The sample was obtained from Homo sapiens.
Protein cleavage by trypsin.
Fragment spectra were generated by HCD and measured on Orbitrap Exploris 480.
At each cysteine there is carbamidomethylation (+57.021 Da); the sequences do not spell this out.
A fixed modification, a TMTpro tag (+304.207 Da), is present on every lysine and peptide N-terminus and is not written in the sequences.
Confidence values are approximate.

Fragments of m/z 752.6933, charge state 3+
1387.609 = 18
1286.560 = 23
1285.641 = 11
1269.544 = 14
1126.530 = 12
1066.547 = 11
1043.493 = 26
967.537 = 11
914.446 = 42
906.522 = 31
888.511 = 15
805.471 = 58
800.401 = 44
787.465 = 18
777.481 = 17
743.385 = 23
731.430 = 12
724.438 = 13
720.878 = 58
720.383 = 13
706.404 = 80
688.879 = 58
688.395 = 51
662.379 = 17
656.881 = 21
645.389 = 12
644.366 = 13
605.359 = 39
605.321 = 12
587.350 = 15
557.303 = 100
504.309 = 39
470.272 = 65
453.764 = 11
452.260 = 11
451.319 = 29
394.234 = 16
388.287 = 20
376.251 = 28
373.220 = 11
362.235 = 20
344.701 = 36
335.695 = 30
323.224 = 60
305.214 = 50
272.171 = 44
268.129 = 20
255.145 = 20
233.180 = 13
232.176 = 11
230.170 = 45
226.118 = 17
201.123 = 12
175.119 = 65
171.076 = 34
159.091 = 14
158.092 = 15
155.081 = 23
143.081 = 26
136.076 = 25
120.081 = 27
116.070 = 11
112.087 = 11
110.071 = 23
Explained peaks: imm(R-17) = 112.087, y1-17 = 158.092, imm(W) = 159.091, y1 = 175.119, int(TV) = 201.123, y2-17 = 255.145, y2 = 272.171, whole tag = 305.214, y3 = 373.220, b1 = 376.251, y4-18 = 452.260, y4 = 470.272, b2 = 504.309, y5 = 557.303, b3-18 = 587.350, b3 = 605.359, b4-18 = 688.395, b4 = 706.404, y6 = 743.385, a5 = 777.481, b5-18 = 787.465, y7 = 800.401, b5 = 805.471, b6-18 = 888.511, b6 = 906.522, y8 = 914.446, y9 = 1043.493, b7 = 1066.547, y10-64 = 1126.530, y11-64 = 1286.560, y12-64 = 1387.609
Candidate peptides:
1. AQTTVTCM[Oxidation]ENGWSPTPR (0.99)
Chemical formula: C88[13C]7H151N25[15N]2O32S2
Precursor error: -2.4 ppm
Share of listed intensity explained: 57%
Protein match: Complement factor H (CFH, P08603)
Protein's organism: Homo sapiens
Order not shown by the fragments: none